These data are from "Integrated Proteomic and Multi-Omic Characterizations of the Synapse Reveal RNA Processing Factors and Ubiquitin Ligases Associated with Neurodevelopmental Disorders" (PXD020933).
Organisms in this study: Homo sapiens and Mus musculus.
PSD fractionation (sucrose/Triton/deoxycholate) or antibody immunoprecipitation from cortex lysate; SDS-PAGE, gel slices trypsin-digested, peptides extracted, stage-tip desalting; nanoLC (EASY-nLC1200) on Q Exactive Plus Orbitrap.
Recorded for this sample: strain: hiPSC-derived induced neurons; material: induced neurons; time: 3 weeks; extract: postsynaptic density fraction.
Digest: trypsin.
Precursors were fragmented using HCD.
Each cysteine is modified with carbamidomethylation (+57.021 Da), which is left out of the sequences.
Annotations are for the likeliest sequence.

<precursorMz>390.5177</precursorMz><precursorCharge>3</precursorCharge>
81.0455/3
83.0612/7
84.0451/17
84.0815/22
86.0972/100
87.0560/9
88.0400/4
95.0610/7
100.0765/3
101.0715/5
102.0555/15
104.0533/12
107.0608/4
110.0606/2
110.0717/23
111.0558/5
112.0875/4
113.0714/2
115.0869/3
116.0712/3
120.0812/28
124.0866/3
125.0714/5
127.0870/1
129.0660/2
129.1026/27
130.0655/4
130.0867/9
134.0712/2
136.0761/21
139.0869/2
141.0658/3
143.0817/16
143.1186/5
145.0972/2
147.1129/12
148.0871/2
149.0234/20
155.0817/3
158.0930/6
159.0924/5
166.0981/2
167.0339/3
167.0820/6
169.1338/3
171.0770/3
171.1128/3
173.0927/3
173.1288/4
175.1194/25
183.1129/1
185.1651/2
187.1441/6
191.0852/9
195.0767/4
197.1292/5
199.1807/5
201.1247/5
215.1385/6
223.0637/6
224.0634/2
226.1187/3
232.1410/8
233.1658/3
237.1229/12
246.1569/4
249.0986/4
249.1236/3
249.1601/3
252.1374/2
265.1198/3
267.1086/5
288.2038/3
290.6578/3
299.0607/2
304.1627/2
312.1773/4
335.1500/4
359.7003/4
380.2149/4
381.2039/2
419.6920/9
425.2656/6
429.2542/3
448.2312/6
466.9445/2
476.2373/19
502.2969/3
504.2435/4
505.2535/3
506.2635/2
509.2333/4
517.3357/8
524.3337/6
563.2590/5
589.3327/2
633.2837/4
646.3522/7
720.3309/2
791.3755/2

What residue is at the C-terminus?
Arginine, symbol R.

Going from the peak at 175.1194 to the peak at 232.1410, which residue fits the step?
They sit 57.0216 apart, and that matches glycine (G) (residue mass 57.0215).

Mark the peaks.
L/I immonium at 86.0972, y1 at 175.1194, Y immonium at 136.0761, y8++ at 476.2373, M immonium at 104.0533, y7++ at 419.6920, a2 at 191.0852, y2 at 232.1410, y1-NH3 at 158.0930, D immonium at 88.0400, R-NH3 immonium at 112.0875, y4++ at 252.1374

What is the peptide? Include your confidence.
SMLGYDRDGR, probability 95%

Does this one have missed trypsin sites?
Yes, 1; the enzyme did not cut after R7.